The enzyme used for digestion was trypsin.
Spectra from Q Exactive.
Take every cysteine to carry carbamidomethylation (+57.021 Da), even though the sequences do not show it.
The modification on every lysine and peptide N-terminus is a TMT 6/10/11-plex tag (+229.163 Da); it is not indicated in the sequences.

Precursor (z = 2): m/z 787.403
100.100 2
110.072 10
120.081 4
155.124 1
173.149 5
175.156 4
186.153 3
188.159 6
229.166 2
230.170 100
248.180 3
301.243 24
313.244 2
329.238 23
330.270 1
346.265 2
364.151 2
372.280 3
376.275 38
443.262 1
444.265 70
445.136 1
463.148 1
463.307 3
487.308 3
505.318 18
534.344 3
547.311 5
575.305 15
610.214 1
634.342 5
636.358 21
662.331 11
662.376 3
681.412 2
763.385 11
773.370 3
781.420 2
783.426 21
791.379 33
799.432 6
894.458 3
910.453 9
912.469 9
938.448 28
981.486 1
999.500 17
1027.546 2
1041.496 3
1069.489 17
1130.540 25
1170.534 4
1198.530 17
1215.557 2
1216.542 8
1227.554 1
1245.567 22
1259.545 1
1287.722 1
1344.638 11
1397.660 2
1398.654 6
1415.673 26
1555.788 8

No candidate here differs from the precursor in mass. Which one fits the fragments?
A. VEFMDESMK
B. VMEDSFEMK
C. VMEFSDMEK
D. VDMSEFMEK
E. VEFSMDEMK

D.

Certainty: 99%
Peak identities:
imm F 120.08
tag ion 230.17
a1 301.24
b1 329.24
int SEF 364.15
y1 376.28
b2 444.27
int DMSE 463.15
y2-18 487.31
y2 505.32
a3 547.31
b3 575.31
a4 634.34
y3 636.36
b4 662.33
a5 763.39
b5-18 773.37
y4 783.43
b5 791.38
y5-18 894.46
a6 910.45
y5 912.47
b6 938.45
y6-18 981.49
y6 999.50
a7 1041.50
b7 1069.49
y7 1130.54
a8 1170.53
b8 1198.53
y8-18 1227.55
y8 1245.57